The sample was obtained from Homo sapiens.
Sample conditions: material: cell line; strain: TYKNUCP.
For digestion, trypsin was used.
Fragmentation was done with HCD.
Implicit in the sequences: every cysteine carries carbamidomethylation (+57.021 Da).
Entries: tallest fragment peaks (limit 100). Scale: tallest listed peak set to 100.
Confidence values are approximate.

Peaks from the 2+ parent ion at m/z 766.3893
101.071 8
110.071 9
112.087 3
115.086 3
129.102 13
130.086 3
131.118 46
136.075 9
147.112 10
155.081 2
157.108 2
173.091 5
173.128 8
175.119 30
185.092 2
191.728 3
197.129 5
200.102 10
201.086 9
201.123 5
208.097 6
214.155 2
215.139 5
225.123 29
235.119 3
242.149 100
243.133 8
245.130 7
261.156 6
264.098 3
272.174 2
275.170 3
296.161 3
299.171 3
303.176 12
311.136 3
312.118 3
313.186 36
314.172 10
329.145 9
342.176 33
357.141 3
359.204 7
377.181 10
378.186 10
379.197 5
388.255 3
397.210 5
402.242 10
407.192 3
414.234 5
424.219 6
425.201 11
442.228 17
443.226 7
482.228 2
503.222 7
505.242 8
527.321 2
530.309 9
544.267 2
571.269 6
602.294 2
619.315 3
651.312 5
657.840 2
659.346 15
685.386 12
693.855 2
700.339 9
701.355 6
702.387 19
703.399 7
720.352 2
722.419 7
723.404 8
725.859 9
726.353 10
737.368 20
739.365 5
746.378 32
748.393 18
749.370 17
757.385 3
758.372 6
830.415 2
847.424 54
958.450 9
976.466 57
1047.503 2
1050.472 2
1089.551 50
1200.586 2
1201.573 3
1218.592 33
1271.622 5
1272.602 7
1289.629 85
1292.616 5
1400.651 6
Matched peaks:
ion	m/z
y_1	175.119
y_2	303.176
y_3	402.242
y_5	659.346
y_6	746.378
y_7	847.424
y_7^2	424.219
y_8	976.466
y_9	1089.551
y_10	1218.592
y_11	1289.629
b_2	242.149
b_3	313.186
b_4	442.228
y_1-H2O	157.108
y_8-H2O	958.450
y_10-H2O	1200.586
y_10-NH3	1201.573
y_11-H2O	1271.622
y_11-NH3	1272.602
y_12-NH3	1400.651
y_12-H2O^2	700.339
b_2-NH3	225.123
b_3-NH3	296.161
b_4-NH3	425.201
a_2	214.155
a_4	414.234
int(AE-CO)	173.091
int(QA)	200.102
int(AE)	201.086
int(EL-CO)	215.139
int(EL)	243.133
int(QAE-H2O)	311.136
int(AEL)	314.172
int(QAE)	329.145
imm(Q)	101.071
imm(R-NH3)	112.087
Ranked matches:
1. LQAELETSEQVQR isolated at M+1 90%
Modifications: none; Formula: C63H107N19O25; Calculated monoisotopic mass: 1529.7686 Da; Bond coverage: 10 of 12; Species: Homo sapiens